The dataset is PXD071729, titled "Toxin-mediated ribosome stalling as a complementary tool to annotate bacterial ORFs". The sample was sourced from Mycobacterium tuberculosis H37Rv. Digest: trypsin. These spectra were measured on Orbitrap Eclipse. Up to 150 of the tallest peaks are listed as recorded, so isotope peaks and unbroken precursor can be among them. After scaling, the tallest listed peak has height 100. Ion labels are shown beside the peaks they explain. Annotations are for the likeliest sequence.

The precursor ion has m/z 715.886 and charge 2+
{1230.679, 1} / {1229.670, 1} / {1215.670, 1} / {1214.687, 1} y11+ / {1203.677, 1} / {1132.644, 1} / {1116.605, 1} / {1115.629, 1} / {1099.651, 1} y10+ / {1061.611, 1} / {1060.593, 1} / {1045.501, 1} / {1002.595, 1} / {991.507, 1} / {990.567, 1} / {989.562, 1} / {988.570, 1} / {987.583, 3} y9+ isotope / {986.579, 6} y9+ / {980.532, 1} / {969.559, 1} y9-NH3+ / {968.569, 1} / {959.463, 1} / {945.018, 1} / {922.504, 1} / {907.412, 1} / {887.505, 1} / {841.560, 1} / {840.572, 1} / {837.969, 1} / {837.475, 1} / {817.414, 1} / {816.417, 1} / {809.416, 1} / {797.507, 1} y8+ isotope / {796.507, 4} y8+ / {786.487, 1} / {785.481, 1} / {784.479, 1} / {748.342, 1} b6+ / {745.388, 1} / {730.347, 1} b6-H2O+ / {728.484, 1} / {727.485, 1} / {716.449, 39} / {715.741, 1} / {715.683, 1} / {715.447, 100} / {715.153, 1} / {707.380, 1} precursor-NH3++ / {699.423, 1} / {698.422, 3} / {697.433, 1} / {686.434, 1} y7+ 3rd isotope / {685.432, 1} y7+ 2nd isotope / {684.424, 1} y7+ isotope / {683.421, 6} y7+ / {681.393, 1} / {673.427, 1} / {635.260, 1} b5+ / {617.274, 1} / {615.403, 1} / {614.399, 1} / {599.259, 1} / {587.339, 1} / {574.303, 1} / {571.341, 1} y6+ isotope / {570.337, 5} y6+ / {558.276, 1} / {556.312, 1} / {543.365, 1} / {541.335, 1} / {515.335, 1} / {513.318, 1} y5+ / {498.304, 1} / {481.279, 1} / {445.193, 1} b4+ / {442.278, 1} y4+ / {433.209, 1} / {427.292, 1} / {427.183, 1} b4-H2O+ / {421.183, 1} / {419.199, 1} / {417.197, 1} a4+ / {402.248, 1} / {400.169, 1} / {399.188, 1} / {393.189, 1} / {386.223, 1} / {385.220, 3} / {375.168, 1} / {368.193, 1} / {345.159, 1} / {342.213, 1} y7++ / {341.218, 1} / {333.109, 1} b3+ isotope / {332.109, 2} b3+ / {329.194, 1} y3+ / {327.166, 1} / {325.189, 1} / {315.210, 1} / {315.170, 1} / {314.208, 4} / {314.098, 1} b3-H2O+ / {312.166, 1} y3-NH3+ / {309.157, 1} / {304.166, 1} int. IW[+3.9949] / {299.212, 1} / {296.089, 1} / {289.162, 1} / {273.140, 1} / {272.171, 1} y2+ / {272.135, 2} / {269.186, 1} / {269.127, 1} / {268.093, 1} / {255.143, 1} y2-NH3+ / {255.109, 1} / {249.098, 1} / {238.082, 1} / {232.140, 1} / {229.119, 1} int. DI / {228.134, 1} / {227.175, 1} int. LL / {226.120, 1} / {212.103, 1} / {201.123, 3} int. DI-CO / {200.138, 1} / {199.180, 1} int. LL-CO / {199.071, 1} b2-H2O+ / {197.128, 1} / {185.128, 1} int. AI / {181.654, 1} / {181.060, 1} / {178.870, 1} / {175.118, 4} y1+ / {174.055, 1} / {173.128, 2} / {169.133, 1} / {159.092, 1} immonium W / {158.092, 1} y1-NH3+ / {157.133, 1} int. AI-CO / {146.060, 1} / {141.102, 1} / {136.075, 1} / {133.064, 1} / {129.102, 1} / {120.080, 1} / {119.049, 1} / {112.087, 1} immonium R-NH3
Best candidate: ESDIW[+3.9949]LLGAIGPR
Estimated probability: 90%
PTMs: oxidation to kynurenine on W5; Elemental formula: C64H103N17O20; Calculated monoisotopic mass: 1429.7565 Da; Matched intensity: 21%; Neutral mass: 1429.757 Da; Order not shown by the fragments: E1-S2